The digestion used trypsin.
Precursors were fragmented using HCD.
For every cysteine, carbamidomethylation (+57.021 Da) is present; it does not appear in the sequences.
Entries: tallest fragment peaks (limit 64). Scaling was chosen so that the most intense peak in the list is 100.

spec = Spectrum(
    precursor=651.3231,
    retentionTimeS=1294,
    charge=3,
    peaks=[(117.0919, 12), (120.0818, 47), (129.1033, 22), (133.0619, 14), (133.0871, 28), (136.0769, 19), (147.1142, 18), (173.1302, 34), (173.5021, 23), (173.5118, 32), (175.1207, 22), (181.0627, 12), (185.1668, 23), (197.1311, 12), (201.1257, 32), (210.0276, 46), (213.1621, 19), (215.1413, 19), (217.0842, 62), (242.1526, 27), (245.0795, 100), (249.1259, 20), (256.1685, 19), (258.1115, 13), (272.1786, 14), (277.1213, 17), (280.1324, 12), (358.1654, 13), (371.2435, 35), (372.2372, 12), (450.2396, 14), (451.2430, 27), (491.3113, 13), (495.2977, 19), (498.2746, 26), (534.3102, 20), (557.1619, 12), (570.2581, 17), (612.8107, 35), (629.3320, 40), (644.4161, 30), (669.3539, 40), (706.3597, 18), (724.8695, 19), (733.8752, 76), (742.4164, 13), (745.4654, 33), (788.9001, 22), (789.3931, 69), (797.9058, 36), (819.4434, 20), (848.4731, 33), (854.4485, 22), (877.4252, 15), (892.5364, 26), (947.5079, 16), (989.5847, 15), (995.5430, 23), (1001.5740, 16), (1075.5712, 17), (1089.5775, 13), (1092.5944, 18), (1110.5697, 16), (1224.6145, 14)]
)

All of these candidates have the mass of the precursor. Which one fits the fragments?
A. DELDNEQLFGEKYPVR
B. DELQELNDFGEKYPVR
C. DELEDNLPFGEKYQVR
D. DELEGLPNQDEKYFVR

DELQELNDFGEKYPVR, option B. b and y ions with a match: 10 for A, 15 for B, 5 for C and 5 for D.

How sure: 99%
Fragment matches: Imm-F (120.0818), Imm-Y (136.0769), y1 (175.1207), PV internal (197.1311), a2 (217.0842), LQ internal (242.1526), b2 (245.0795), QE internal (258.1115), b3 (358.1654), y3 (371.2435), y8^2 (498.2746), y4 (534.3102), y10^2 (612.8107), y11^2 (669.3539), y12-H2O^2 (724.8695), y12^2 (733.8752), y13-H2O^2 (788.9001), y13-NH3^2 (789.3931), y13^2 (797.9058), y7 (848.4731), y14^2 (854.4485), y8 (995.5430), y9 (1110.5697), y10 (1224.6145)